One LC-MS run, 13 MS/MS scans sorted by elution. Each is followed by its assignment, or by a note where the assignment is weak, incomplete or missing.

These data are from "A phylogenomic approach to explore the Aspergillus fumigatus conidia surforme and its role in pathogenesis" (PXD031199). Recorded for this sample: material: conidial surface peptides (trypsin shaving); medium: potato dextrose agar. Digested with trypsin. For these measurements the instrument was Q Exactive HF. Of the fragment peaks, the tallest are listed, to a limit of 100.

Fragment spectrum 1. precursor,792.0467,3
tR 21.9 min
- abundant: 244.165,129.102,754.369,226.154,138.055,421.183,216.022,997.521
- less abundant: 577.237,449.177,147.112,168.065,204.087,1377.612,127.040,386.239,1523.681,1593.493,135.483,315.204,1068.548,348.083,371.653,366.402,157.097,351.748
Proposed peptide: (-17.03)-QEAHQGSKQEEAAPKQEEAAPK
How sure: highly likely, 90%
Modifications: cyclisation to pyroglutamate on the N-terminus
Formula: C99H156N30O38
Ions assigned: 147.11 (y1) | 244.17 (y2) | 315.20 (y3) | 386.24 (y4) | 997.52 (y9) | 449.18 (b4) | 577.24 (b5) | 1377.61 (b13) | 129.10 (y1-18) | 226.15 (y2-18) | 754.37 (y7-18) | 421.18 (a4)

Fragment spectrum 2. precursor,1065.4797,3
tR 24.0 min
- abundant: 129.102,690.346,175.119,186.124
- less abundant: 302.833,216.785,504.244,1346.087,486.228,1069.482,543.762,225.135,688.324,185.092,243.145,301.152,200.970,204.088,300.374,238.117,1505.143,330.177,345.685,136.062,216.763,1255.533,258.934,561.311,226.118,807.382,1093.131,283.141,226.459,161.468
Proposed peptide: GKGSSSPSPSSSSSGGGPSYQNQPPSDEETRR
How sure: highly likely, 90%
Modifications: none
Formula: C127H200N42O55
Ions assigned: 175.12 (y1) | 561.31 (y4) | 690.35 (y5) | 345.69 (y5^2+) | 543.76 (y9^2+) | 1346.09 (y26^2+) | 1505.14 (y30^2+) | 186.12 (b2) | 243.15 (b3) | 330.18 (b4) | 504.24 (b6) | 301.15 (b7^2+) | 688.32 (b8) | 1069.48 (y9-17) | 225.14 (b3-18) | 226.12 (b3-17) | 486.23 (b6-18) | 185.09 (internal-SP)

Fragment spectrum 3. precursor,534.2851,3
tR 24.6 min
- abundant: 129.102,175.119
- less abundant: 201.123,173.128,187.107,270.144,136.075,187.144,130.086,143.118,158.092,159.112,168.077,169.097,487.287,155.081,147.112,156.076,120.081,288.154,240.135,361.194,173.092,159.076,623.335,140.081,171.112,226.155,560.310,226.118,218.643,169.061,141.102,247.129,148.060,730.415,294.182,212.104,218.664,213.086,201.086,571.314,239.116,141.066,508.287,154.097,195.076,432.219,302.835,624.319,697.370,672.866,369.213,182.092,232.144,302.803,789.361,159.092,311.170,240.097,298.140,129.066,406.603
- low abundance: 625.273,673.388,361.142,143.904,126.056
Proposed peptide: QGAVTEREGLKQER
How sure: almost certain, 99%
Modifications: none
Formula: C65H113N23O24
Ions assigned: 175.12 (y1) | 432.22 (y3) | 560.31 (y4) | 673.39 (y5) | 730.42 (y6) | 508.29 (y8^2+) | 623.34 (y10^2+) | 672.87 (y11^2+) | 168.08 (b2-18) | 169.06 (b2-17) | 239.12 (b3-18) | 240.10 (b3-17) | 158.09 (a2)

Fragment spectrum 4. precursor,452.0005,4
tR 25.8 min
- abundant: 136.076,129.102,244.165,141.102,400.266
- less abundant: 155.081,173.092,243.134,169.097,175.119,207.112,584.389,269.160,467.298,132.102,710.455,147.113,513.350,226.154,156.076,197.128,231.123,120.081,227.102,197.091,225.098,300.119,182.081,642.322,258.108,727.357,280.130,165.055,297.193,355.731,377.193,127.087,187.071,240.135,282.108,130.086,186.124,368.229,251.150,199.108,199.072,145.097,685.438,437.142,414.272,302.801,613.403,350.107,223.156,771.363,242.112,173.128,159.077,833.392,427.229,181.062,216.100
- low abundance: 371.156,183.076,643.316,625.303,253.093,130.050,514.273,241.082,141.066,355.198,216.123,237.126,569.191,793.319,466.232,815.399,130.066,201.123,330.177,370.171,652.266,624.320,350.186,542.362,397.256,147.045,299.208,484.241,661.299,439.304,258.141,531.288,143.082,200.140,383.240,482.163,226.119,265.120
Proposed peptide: EAPAPEKETAAPAKAVPK
How sure: highly likely, 90%
Modifications: none
Formula: C80H133N21O26
Ions assigned: 147.11 (y1) | 244.17 (y2) | 414.27 (y4) | 542.36 (y5) | 613.40 (y6) | 710.46 (y7) | 355.73 (y7^2+) | 466.23 (b5) | 129.10 (y1-18) | 130.09 (y1-17) | 226.15 (y2-18) | 183.08 (b2-18) | 280.13 (b3-18) | 173.09 (a2)

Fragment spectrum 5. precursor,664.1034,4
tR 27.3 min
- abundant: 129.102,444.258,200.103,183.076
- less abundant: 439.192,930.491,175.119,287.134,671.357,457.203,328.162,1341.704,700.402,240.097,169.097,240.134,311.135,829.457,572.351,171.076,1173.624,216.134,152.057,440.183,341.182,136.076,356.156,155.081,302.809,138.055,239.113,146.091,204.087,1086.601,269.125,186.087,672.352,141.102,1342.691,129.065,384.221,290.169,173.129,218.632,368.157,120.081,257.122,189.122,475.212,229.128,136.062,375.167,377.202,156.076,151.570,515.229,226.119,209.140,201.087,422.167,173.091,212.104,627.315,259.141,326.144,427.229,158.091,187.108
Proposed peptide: AQQQAEEKLASKPASGVTEQKPTAR
How sure: highly likely, 90%
Modifications: none
Formula: C111H189N35O40
Ions assigned: 175.12 (y1) | 444.26 (y4) | 572.35 (y5) | 700.40 (y6) | 829.46 (y7) | 930.49 (y8) | 1086.60 (y10) | 1173.62 (y11) | 1341.70 (y13) | 671.36 (y13^2+) | 200.10 (b2) | 328.16 (b3) | 158.09 (y1-17) | 229.13 (y2-17) | 427.23 (y4-17) | 183.08 (b2-17) | 311.14 (b3-17) | 439.19 (b4-17) | 384.22 (internal-ASKP) | 457.20 (internal-QQAE)

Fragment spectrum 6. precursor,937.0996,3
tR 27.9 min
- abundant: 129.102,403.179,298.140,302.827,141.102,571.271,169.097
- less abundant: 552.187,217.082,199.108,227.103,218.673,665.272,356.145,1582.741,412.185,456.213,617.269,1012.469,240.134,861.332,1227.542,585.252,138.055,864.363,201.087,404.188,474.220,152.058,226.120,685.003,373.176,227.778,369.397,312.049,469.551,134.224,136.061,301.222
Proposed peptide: EDKTEEEPTPAPEEKAEEAKPAPAES
How sure: about even, 60%
Ions assigned: 403.18 (y4) | 571.27 (y6) | 1582.74 (y15) | 373.18 (b3) | 474.22 (b4) | 861.33 (b7) | 1227.54 (b11) | 356.15 (b3-17) | 456.21 (b4-18) | 585.25 (b5-18) | 217.08 (a2) | 240.13 (internal-APA) | 298.14 (internal-APE)

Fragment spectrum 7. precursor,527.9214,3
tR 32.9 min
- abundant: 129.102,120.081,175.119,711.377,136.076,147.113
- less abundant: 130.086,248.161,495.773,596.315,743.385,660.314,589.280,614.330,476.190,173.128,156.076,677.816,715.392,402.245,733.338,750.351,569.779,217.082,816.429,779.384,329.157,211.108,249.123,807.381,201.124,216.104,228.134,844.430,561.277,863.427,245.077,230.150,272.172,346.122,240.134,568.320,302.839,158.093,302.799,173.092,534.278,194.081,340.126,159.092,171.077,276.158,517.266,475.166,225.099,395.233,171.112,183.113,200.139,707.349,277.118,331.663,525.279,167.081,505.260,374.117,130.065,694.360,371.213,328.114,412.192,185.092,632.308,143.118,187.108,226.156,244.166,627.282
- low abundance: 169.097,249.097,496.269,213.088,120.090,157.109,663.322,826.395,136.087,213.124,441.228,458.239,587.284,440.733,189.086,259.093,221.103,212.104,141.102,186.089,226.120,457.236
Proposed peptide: VQTDEELSEYGRR
How sure: almost certain, 99%
Modifications: none
Formula: C65H104N20O26
Ions assigned: 175.12 (y1) | 276.16 (y4^2+) | 440.73 (y7^2+) | 505.26 (y8^2+) | 569.78 (y9^2+) | 627.28 (y10^2+) | 677.82 (y11^2+) | 228.13 (b2) | 157.11 (y1-18) | 158.09 (y1-17) | 371.21 (y3-17) | 534.28 (y4-17) | 663.32 (y5-17) | 750.35 (y6-17) | 863.43 (y7-17) | 733.34 (y12-17^2+) | 211.11 (b2-17) | 200.14 (a2) | 136.08 (immonium Y)

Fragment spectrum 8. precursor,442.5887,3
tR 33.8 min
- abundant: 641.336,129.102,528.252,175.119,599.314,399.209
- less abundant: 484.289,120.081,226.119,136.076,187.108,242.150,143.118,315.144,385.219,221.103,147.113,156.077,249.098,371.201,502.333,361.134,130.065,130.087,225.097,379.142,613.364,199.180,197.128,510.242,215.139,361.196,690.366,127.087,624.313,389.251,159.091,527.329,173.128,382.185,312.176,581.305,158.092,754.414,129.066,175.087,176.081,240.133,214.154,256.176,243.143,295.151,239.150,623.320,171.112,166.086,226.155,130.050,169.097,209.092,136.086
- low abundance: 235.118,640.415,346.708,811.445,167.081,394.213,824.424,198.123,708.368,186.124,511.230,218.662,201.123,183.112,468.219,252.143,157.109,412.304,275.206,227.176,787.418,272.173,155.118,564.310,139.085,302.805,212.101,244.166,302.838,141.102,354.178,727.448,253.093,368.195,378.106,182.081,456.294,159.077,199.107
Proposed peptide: DVRLDPQLNKK
How sure: almost certain, 99%
Modifications: none
Formula: C57H100N18O18
Ions assigned: 147.11 (y1) | 275.21 (y2) | 389.25 (y3) | 502.33 (y4) | 727.45 (y6) | 371.20 (b3) | 484.29 (b4) | 599.31 (b5) | 824.42 (b7) | 129.10 (y1-18) | 130.09 (y1-17) | 613.36 (y5-17) | 354.18 (b3-17) | 581.31 (b5-18) | 187.11 (a2) | 456.29 (a4)

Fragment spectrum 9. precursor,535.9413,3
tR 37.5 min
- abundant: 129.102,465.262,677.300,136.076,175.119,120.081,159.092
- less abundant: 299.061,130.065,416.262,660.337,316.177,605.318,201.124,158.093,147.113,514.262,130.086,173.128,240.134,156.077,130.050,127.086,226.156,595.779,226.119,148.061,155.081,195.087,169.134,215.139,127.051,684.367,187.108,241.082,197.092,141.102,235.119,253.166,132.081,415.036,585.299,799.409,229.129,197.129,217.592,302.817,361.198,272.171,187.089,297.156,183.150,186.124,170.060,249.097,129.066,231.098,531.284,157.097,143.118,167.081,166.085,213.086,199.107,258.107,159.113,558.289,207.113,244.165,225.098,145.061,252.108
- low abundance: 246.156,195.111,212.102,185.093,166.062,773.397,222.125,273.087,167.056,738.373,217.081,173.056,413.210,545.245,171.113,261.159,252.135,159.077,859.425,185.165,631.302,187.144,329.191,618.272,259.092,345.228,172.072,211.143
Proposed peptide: NGYRADLREDAVAR
How sure: highly likely, 95%
Modifications: none
Formula: C66H108N24O23
Ions assigned: 175.12 (y1) | 246.16 (y2) | 345.23 (y3) | 416.26 (y4) | 531.28 (y5) | 660.34 (y6) | 465.26 (y8^2+) | 558.29 (y10^2+) | 172.07 (b2) | 677.30 (b6) | 595.78 (b10^2+) | 631.30 (b11^2+) | 158.09 (y1-17) | 229.13 (y2-17) | 514.26 (y5-17) | 799.41 (y7-17) | 545.25 (b5-17) | 136.08 (immonium Y)

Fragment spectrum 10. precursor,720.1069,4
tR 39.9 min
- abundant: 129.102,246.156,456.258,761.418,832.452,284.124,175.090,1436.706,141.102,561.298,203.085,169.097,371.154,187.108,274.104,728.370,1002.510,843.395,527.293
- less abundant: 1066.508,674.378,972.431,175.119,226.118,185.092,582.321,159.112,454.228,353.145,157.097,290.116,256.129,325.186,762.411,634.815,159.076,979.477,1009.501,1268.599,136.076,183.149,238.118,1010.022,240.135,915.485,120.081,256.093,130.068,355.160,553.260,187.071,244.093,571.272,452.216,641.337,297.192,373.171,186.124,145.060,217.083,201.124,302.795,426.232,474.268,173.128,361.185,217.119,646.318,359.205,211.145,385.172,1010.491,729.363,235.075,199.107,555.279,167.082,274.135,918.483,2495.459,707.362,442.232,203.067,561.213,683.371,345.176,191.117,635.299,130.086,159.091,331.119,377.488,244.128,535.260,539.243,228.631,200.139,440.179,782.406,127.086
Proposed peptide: MASPADSVTPLNEKPAPAKEDSNAPPSR
How sure: highly likely, 90%
Modifications: none
Formula: C121H197N35O44S
Ions assigned: 175.12 (y1) | 359.21 (y3) | 456.26 (y4) | 228.63 (y4^2+) | 527.29 (y5) | 641.34 (y6) | 728.37 (y7) | 843.40 (y8) | 972.43 (y9) | 1268.60 (y12) | 634.82 (y12^2+) | 1436.71 (y14) | 1009.50 (y19^2+) | 203.09 (b2) | 290.12 (b3) | 1066.51 (b21-18^2+) | 175.09 (a2) | 238.12 (internal-ASP-18) | 240.14 (internal-APA) | 256.09 (internal-ADS-18) | 256.13 (internal-ASP) | 274.10 (internal-ADS) | 284.12 (internal-PAD) | 297.19 (internal-KPA) | 325.19 (internal-PLN) | 355.16 (internal-KED-18) | 371.15 (internal-SPAD) | 373.17 (internal-KED) | 426.23 (internal-TPLN) | 454.23 (internal-PLNE) | 571.27 (internal-PADSVT) | 582.32 (internal-PLNEK)

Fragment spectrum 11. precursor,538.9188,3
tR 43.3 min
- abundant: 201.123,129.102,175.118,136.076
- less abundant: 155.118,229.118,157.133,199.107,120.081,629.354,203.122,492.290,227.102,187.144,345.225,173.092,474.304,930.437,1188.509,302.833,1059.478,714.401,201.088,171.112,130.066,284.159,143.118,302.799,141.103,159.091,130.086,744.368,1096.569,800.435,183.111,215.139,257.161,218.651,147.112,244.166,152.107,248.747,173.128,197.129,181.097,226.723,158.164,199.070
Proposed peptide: DLTPEEGEDHFAVR
How sure: almost certain, 99%
Modifications: none
Formula: C69H103N19O26
Ions assigned: 175.12 (y1) | 345.23 (y3) | 492.29 (y4) | 629.35 (y5) | 744.37 (y6) | 930.44 (y8) | 1059.48 (y9) | 1188.51 (y10) | 229.12 (b2) | 257.16 (y2-17) | 201.12 (a2) | 120.08 (immonium F)

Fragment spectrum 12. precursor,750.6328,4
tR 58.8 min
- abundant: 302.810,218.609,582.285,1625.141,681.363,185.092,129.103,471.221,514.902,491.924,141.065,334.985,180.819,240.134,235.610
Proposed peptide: (+42.01)-AASQAAGLVEKVIGHGDNAAVTTDVSNYAK
How sure: about even, 60%
Ions assigned: 582.29 (y5) | 681.36 (y6) | 185.09 (b2) | 471.22 (b5) | 129.10 (y1-18)

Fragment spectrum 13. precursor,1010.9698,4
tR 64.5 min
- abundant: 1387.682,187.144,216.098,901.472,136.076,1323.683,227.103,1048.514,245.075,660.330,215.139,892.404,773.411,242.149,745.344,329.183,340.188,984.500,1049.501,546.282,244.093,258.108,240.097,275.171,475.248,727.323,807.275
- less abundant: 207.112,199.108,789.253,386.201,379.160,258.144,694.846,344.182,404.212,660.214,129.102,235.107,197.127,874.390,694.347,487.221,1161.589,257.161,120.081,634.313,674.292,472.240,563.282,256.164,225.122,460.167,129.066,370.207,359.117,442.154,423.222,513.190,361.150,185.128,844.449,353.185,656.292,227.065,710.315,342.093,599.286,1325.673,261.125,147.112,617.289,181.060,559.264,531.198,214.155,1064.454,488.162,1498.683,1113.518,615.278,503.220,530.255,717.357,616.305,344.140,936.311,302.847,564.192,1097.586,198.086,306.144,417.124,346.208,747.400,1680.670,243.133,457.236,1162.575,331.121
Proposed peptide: TIEQSDAFGDEDQDEVLAAYSQLQPEIM(+15.99)GALNAAEQK
How sure: almost certain, 99%
Modifications: oxidation on M28
Formula: C171H266N44O67S
Ions assigned: 147.11 (y1) | 275.17 (y2) | 404.21 (y3) | 475.25 (y4) | 546.28 (y5) | 660.33 (y6) | 773.41 (y7) | 844.45 (y8) | 901.47 (y9) | 1048.51 (y10) | 1161.59 (y11) | 1387.68 (y13) | 694.35 (y13^2+) | 215.14 (b2) | 344.18 (b3) | 472.24 (b4) | 559.26 (b5) | 674.29 (b6) | 745.34 (b7) | 892.40 (b8) | 1064.45 (b10) | 129.10 (y1-18) | 257.16 (y2-18) | 258.14 (y2-17) | 386.20 (y3-18) | 457.24 (y4-18) | 1097.59 (y11-64) | 1323.68 (y13-64) | 197.13 (b2-18) | 656.29 (b6-18) | 727.32 (b7-18) | 874.39 (b8-18) | 187.14 (a2) | 129.07 (internal-GA) | 185.13 (internal-LA) | 198.09 (internal-QS-18) | 199.11 (internal-PE-28) | 207.11 (internal-AY-28) | 214.16 (internal-QL-28) | 216.10 (internal-QS) | 225.12 (internal-IE-18) | 227.07 (internal-DE-18) | 227.10 (internal-PE) | 235.11 (internal-AY) | 240.10 (internal-EQ-18) | 242.15 (internal-QL) | 243.13 (internal-IE) | 244.09 (internal-DQ) | 245.08 (internal-DE) | 256.16 (internal-LAA) | 258.11 (internal-EQ) | 261.13 (internal-IM(+15.99)) | 306.14 (internal-AAY) | 329.18 (internal-SQL) | 340.19 (internal-PEI) | 359.12 (internal-DQD) | 361.15 (internal-YSQ-18) | 370.21 (internal-QLQ) | 379.16 (internal-YSQ) | 417.12 (internal-GDED) | 460.17 (internal-EQSD) | 487.22 (internal-PEIM(+15.99)) | 488.16 (internal-DEDQ) | 615.28 (internal-PEIM(+15.99)GA) | 120.08 (immonium F) | 136.08 (immonium Y) | 694.85 (y13^2+ isotope)